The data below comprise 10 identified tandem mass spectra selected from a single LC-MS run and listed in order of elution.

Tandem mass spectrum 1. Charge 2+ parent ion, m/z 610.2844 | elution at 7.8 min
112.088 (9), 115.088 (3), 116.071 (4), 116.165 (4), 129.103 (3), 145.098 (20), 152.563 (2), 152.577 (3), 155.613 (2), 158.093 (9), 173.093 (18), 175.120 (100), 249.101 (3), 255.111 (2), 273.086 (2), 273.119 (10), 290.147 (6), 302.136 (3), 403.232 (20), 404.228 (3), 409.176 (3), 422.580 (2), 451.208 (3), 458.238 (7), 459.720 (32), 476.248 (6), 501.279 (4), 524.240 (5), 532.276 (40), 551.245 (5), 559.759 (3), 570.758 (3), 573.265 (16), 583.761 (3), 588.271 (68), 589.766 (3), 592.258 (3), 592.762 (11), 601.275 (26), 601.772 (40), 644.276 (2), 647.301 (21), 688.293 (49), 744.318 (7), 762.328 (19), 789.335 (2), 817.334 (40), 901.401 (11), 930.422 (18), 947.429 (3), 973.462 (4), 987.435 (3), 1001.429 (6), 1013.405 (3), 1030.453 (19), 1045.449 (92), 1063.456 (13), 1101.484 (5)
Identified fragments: y1 (175.120), y2 (290.147), y3 (403.232), y4 (532.276), y5 (647.301), y6 (762.328), y7++ (459.720), y8++ (524.240), y9++ (559.759), b2 (173.093), b3 (302.136), b4 (458.238), b5 (573.265), b6 (688.293), b7 (817.334), b7++ (409.176), b8 (930.422), b9 (1045.449), y1-NH3 (158.093), y2-NH3 (273.119), y6-H2O (744.318), y7-NH3 (901.401), y7-NH3++ (451.208), y8-NH3 (1030.453), y9-NH3 (1101.484), y9-NH3++ (551.245), a2 (145.098), a7 (789.335), precursor-H2O++ (601.275), precursor-NH3++ (601.772), imm. R-NH3 (112.088)
Candidate sequences:
* TAERDN[Deamidated]EIDR (prob. 99%)
Matched intensity: 79%; Bonds covered: 9 of 9

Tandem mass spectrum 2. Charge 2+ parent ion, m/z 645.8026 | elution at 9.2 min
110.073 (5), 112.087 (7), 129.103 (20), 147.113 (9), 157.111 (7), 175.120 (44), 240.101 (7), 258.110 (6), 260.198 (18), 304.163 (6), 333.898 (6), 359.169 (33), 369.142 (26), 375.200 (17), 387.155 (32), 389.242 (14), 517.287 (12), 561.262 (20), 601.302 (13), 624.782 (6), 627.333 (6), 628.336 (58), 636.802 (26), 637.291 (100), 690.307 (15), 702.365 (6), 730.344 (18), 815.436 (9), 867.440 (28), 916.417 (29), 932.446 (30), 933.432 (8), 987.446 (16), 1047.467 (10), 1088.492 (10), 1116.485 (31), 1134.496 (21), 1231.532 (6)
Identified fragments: y1 (175.120), y2 (304.163), y3 (375.200), y5 (561.262), y6 (690.307), y8 (932.446), y9 (1047.467), y10 (1134.496), b3 (359.169), b5 (601.302), b6 (730.344), b8 (916.417), b9 (987.446), b10 (1116.485), a10 (1088.492), precursor-H2O++ (636.802), precursor-NH3++ (637.291), int(GEA-H2O) (240.101), int(GEA) (258.110), int(EGEA) (387.155), imm. R-NH3 (112.087)
Candidate sequences:
* RSDLEEGEAER (prob. 99%)
Matched intensity: 67%; Bonds covered: 8 of 10; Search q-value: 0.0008; Peptide ends: one end was not made by the enzyme

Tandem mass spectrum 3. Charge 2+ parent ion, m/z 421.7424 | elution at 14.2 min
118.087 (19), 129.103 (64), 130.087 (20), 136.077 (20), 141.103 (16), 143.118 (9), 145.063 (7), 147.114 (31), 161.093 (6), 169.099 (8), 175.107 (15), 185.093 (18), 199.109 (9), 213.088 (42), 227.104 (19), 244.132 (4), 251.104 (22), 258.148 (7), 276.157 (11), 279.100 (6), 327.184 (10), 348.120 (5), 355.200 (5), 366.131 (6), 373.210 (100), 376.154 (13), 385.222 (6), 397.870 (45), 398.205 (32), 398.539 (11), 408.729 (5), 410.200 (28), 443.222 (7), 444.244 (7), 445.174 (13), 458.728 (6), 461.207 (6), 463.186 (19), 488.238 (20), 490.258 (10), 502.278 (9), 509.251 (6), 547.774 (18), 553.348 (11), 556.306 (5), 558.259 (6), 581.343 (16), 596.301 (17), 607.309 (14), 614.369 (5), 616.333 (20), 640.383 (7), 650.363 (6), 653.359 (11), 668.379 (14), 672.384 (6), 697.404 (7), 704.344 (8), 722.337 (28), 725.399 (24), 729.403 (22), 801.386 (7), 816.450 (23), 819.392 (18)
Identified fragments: y1 (118.087), y2 (175.107), y6 (614.369), y7 (729.403), b3 (385.222), b5 (581.343), b6 (668.379), b7 (725.399), y3-H2O (244.132), b6-H2O (650.363), a5 (553.348), a6 (640.383), a7 (697.404)
Candidate sequences:
* LDRPVSGV (prob. 85%)
Matched intensity: 15%; Bonds covered: 6 of 7; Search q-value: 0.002; Peptide ends: one end was not made by the enzyme

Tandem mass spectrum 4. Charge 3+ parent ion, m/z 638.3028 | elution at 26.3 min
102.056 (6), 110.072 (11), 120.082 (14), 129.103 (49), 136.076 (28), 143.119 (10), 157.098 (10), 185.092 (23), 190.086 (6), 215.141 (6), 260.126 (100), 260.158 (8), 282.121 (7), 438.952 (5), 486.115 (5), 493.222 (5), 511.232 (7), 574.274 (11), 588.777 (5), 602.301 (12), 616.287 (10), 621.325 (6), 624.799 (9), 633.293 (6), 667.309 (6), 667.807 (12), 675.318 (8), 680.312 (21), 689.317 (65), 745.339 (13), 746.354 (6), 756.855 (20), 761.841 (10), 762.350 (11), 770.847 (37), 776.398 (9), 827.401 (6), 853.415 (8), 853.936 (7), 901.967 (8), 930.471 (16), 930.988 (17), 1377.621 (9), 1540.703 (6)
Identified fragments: y3 (260.126), b3 (282.121), b6 (511.232), b8 (745.339), b12++ (574.274), b13++ (624.799), b14 (1377.621), b14++ (689.317), b15 (1540.703), b15++ (770.847), b16++ (827.401), b6-H2O (493.222), b14-H2O++ (680.312), b15-H2O++ (761.841), int(PS-CO) (157.098), int(PS) (185.092), int(PTGFTE) (633.293), imm. E (102.056), imm. H (110.072), imm. F (120.082), imm. Y (136.076), b15-H2O++ isotope (762.350)
Candidate sequences:
* SGHGTAPHPTGFTEYLPSG (prob. 90%)
Matched intensity: 64%; Bonds covered: 8 of 18; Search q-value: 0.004; Peptide ends: one end was not made by the enzyme

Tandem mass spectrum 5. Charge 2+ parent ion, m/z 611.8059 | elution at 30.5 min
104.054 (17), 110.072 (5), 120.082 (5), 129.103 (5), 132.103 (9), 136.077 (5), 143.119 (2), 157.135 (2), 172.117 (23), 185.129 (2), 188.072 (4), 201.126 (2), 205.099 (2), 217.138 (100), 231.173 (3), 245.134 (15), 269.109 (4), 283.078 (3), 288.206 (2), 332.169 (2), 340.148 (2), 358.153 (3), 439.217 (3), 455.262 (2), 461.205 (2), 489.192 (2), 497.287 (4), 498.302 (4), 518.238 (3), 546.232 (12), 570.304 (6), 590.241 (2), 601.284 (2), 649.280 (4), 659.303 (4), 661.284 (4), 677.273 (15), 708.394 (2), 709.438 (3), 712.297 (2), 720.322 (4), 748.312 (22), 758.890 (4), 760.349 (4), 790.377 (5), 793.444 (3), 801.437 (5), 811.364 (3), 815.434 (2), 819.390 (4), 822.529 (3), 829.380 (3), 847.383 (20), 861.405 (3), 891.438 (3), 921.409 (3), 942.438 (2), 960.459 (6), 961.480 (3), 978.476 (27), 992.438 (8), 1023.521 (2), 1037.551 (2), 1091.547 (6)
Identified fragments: y1 (132.103), y2 (231.173), y5 (570.304), y7 (790.377), y8 (891.438), y9 (978.476), y10 (1091.547), b2 (245.134), b3 (332.169), b8 (921.409), b8++ (461.205), b9 (992.438), y9-H2O (960.459), a2 (217.138), int(IS) (201.126), int(HM) (269.109), int(HMA) (340.148), int(GYH) (358.153), int(HMAV) (439.217), int(GYHM) (489.192), imm. M (104.054), imm. H (110.072), imm. Y (136.077)
Candidate sequences:
* MISTGYHMAVL (prob. 99%)
Matched intensity: 54%; Bonds covered: 8 of 10; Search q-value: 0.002; Peptide ends: one end was not made by the enzyme

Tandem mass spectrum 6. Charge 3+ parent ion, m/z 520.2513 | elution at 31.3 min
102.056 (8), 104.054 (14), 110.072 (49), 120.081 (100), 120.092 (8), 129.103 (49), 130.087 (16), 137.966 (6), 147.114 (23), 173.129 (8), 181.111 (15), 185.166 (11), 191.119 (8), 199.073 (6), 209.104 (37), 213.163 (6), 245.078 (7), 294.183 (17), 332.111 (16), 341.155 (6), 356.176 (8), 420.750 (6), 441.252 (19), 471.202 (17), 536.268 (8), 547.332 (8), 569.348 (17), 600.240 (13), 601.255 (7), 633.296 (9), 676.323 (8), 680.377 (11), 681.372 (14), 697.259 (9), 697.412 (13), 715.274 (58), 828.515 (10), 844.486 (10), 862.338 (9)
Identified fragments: y1 (147.114), y2 (294.183), y3 (441.252), y4 (569.348), y5 (697.412), y6 (844.486), b2 (209.104), b3 (356.176), b4 (471.202), b5 (600.240), b6 (715.274), b7 (862.338), b10++ (633.296), y1-H2O (129.103), y1-NH3 (130.087), y5-NH3 (680.377), y8-NH3++ (536.268), b6-H2O (697.259), a2 (181.111), int(DE) (245.078), imm. E (102.056), imm. H (110.072), imm. F (120.081)
Candidate sequences:
* HAFDEDFQKFFK (prob. 99%)
Matched intensity: 79%; Bonds covered: 10 of 11; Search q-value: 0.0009; Peptide ends: one end was not made by the enzyme

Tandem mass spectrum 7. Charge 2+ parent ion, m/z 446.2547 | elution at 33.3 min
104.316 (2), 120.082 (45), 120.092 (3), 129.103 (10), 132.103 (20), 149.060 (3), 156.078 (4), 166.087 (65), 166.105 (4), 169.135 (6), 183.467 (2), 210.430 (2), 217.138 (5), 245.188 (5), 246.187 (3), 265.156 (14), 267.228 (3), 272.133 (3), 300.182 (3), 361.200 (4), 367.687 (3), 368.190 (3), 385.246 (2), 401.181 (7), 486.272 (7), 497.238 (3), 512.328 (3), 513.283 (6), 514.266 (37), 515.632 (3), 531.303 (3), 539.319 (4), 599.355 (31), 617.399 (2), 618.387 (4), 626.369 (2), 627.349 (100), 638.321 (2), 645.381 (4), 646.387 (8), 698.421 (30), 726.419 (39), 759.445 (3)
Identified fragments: y1 (166.087), y2 (265.156), b2 (272.133), b3 (401.181), b4 (514.266), b5 (627.349), b6 (726.419), y6-NH3 (759.445), b4-NH3 (497.238), a4 (486.272), a5 (599.355), a6 (698.421), imm. F (120.082)
Candidate sequences:
* DREIIVF (prob. 98%)
Matched intensity: 75%; Bonds covered: 5 of 6; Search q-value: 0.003; Peptide ends: one end was not made by the enzyme

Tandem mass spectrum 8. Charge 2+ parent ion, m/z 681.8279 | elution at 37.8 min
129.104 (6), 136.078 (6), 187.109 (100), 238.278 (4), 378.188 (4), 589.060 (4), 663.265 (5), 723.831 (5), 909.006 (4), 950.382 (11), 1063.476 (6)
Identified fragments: y2 (187.109), b6 (663.265), b9 (950.382), b10 (1063.476)
Candidate sequences:
* FGDDIDTDAIIPA (prob. 85%)
Matched intensity: 79%; Bonds covered: 4 of 12; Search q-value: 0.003; Peptide ends: one end was not made by the enzyme

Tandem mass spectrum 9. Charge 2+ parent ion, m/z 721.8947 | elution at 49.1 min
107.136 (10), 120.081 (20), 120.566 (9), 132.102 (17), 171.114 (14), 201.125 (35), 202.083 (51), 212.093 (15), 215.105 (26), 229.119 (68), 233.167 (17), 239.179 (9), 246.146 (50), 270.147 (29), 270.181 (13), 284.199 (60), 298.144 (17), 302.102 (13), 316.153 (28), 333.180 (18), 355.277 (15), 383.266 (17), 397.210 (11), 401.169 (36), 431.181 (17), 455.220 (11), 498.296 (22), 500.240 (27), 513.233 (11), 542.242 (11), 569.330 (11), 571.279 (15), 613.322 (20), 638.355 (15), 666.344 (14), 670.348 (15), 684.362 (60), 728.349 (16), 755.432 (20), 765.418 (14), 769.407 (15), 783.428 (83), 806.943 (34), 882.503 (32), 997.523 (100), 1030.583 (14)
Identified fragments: y1 (132.102), y2 (246.146), y3 (333.180), b2 (171.114), b3 (284.199), b4 (383.266), b5 (498.296), b6 (569.330), b7 (684.362), b8 (783.428), b9 (882.503), b10 (997.523), y2-NH3 (229.119), y3-NH3 (316.153), b7-H2O (666.344), b8-H2O (765.418), a8 (755.432), int(LS) (201.125), int(SN) (202.083), int(VD) (215.105), int(GLV) (270.181), int(DAD) (302.102), int(VDAD) (401.169)
Candidate sequences:
* LGLVDADVVDLSNL (prob. 99%)
Matched intensity: 68%; Bonds covered: 12 of 13; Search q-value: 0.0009; Peptide ends: one end was not made by the enzyme

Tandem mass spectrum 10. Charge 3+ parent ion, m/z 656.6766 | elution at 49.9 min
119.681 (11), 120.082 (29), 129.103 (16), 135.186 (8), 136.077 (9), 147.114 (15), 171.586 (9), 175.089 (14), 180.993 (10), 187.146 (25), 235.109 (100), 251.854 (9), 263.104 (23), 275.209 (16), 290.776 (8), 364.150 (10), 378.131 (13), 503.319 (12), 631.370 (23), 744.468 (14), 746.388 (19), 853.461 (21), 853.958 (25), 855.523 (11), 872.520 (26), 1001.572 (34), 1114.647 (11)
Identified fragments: y1 (147.114), y2 (275.209), y4 (503.319), y5 (631.370), y6 (744.468), y7 (872.520), y8 (1001.572), y9 (1114.647), y12++ (746.388), y14++ (853.461), b2 (263.104), b3 (364.150), y1-H2O (129.103), a2 (235.109), int(DDF) (378.131), imm. F (120.082), y14++ isotope (853.958)
Candidate sequences:
* DFTLDDFLEQLQEVKK (prob. 99%)
Matched intensity: 78%; Bonds covered: 11 of 15; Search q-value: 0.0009; Peptide ends: one end was not made by the enzyme

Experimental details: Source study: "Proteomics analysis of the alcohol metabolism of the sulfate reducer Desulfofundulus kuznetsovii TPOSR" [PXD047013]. organism=Desulfofundulus sp. TPOSR. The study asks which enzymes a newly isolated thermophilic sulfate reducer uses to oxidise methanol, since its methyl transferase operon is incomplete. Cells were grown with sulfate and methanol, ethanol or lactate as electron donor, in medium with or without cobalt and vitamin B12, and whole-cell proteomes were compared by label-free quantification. Sample conditions: strain: TPOSR (DSM 110707); genome: GCF_011393055.1; material: cells; treatment: methanol (20 mM) as electron donor; time: mid-exponential phase. Peptides were generated by digestion with trypsin. MS2 spectra: HCD, acquired on Orbitrap Exploris 480.